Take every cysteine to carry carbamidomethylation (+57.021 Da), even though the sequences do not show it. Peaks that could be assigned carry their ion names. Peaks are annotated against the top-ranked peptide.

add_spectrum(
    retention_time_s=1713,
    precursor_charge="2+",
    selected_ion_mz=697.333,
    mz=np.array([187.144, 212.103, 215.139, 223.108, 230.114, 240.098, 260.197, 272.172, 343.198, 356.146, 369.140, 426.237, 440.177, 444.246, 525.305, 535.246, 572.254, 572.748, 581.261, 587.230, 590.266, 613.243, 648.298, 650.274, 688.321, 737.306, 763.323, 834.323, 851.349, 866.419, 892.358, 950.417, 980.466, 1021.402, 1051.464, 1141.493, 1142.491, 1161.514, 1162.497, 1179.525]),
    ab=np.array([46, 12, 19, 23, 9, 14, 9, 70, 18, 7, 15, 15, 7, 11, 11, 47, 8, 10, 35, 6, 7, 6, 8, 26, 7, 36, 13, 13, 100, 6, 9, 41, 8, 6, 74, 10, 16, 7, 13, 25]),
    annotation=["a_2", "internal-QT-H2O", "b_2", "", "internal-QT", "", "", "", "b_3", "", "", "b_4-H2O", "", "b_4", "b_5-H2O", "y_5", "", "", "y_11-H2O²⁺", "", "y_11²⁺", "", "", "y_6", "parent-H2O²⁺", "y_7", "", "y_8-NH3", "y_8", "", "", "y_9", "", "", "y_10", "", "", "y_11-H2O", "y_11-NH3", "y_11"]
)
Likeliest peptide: TLQTVNSN[+0.9840]GTSDR
Est. probability: 99%
Chemical formula: C54H92N18O25 | Calculated mass: 1392.6481 Da | Matched intensity: 69% | Cleavages seen: 7 of 12 | Protein's organism: Homo sapiens | Neutral mass: 1392.651 Da | Order taken from the database: T1-L2, G9-R13

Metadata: Taxon: Homo sapiens. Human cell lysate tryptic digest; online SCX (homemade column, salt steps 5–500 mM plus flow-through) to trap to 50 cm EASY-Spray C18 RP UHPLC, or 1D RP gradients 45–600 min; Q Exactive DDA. Recorded for this sample: run type: fraction series; material: cell lysate tryptic digest; method: 2D SCX-RP UHPLC-MS/MS, short gradients; fraction: SCX 5 mM salt step. MS/MS fragmentation: HCD.